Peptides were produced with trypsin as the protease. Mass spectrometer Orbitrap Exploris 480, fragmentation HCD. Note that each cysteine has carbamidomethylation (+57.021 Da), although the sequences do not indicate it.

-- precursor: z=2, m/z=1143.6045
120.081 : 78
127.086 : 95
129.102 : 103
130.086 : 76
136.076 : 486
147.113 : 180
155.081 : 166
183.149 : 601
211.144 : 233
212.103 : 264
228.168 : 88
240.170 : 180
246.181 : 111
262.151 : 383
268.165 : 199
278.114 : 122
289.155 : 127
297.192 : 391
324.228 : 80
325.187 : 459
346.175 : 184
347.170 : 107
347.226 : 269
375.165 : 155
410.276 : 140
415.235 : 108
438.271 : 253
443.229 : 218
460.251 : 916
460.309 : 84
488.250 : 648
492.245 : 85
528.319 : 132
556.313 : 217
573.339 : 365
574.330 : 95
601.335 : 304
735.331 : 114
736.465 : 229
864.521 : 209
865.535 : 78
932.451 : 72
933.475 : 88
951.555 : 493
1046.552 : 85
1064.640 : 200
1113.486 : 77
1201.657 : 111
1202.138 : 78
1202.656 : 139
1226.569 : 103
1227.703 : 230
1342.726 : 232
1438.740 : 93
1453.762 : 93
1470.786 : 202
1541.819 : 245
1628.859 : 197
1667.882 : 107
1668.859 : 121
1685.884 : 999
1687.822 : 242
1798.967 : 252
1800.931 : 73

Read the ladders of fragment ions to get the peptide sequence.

With m/z 1143.6045 and charge 2+, the precursor has a neutral mass of 2285.194 Da.

Series: y; read from: C-terminus; start: water plus a proton (19.018):
y1 147.113: +128.095 = K
y2 246.181: +99.068 = V
y3 347.226: +101.045 = T
y4 460.309: +113.083 = L/I
y6 736.465: +276.156 = a gap that fits L/I + Y (order open)
y(n) 864.521: +128.056 = a gap that fits Q, or A + G (order open)
y(n) 951.555: +87.034 = S
y(n) 1064.640: +113.085 = L/I
y(n) 1227.703: +163.063 = Y
y(n) 1342.726: +115.023 = D
y(n) 1470.786: +128.060 = Q
y(n) 1541.819: +71.033 = A
y(n) 1628.859: +87.040 = S
y(n) 1685.884: +57.025 = G
y(n) 1798.967: +113.083 = L/I
Last y ion to whole peptide (MH+): 487.23 = an unresolved gap

b ions in order from the N-terminus, measured from a proton (1.007):
b(n) 278.114: +277.107 = a gap that fits N + Y (order open)
b(n) 375.165: +97.051 = P
b(n) 488.250: +113.085 = L/I
b(n) 601.335: +113.085 = L/I

From these steps alone: {277.107}PLLGSAQDYLS{128.056}{276.156}LTVK. Mass does not tell L from I, so L stands for either.

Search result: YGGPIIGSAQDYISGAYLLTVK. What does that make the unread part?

- YGG: calculated 277.106, observed 277.107
- GA: calculated 128.059, observed 128.056
- YL: calculated 276.147, observed 276.156
Its calculated mass is 2285.194 Da, and the precursor gives 2285.194.

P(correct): 99%
Ion assignments: internal GP-CO at 127.09, y(1)-H2O at 129.10, y(1)-NH3 at 130.09, imm. Y at 136.08, y(1) at 147.11, internal GP at 155.08, internal PI-CO at 183.15, internal PI at 211.14, internal GGP at 212.10, y(2) at 246.18, internal GPI at 268.17, b(3) at 278.11, internal PII at 324.23, internal GGPI at 325.19, a(4) at 347.17, y(3) at 347.23, b(4) at 375.17, y(4) at 460.31, b(5) at 488.25, a(6) at 573.34, b(6) at 601.34, y(6) at 736.47, y(8) at 864.52, y(9) at 951.56, y(10) at 1064.64, y(11) at 1227.70, y(12) at 1342.73, y(13)-NH3 at 1453.76, y(13) at 1470.79, y(14) at 1541.82, y(15) at 1628.86, y(16)-H2O at 1667.88, y(16)-NH3 at 1668.86, y(16) at 1685.88, y(17) at 1798.97